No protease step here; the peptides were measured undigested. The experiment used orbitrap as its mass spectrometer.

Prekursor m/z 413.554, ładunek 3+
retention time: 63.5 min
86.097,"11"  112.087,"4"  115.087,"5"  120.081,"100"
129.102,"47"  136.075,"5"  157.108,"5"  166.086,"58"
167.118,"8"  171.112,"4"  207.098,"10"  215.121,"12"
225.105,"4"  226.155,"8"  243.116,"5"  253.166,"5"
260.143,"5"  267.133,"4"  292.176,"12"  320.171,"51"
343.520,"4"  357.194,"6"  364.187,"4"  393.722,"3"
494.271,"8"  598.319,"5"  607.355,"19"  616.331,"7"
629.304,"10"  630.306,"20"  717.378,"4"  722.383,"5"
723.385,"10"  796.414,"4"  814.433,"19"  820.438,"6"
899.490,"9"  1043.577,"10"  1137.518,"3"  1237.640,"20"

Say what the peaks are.
120.081: immonium F; 166.086: y1; 616.331: b5; 357.194: b3; 260.143: b2; 243.116: b2-17; 598.319: b5-18; 267.133: y2; 364.187: y3

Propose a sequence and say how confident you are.
KMPKMKMPTF
Certainty: near certain
Further peaks fit a co-eluting peptide: RYPPDIRATF/3 at m/z 412.56, with 320.171: b2; 494.271: y4; 607.355: y5; 629.304: b5; 722.383: y6